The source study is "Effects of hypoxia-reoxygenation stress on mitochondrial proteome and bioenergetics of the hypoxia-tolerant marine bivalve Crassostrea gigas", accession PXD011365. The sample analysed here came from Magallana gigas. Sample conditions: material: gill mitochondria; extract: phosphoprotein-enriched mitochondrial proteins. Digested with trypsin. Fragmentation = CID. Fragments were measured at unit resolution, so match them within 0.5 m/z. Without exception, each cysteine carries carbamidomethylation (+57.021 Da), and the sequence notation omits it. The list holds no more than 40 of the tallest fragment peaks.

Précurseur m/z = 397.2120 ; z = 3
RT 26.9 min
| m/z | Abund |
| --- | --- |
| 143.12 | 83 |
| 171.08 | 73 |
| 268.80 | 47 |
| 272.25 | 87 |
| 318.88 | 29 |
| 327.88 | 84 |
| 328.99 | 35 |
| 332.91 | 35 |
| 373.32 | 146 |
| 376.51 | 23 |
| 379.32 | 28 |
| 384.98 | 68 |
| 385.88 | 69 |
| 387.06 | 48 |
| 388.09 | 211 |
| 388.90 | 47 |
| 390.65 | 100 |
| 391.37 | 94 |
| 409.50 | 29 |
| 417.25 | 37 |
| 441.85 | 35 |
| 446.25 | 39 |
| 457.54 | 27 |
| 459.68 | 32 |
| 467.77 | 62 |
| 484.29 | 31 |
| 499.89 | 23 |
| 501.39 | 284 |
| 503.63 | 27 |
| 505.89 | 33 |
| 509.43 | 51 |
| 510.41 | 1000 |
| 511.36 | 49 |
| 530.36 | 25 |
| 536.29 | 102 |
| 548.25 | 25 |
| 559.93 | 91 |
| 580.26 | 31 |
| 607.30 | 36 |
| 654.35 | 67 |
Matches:
* AVKPEEYTPR, 0.99
Chemical formula: C53H84N14O17; Precursor mass error: +0.2 ppm; Share of listed intensity explained: 62%; Bonds covered: 6 of 9
Fragment ions: a2 at 143.12, b2 at 171.08, y2 at 272.25, b6++ at 327.88, y3 at 373.32, p-H2O+++ at 391.37, y7++ at 446.25, y8-H2O++ at 501.39, y8++ at 510.41, y4 at 536.29, y9++ at 559.93, b6 at 654.35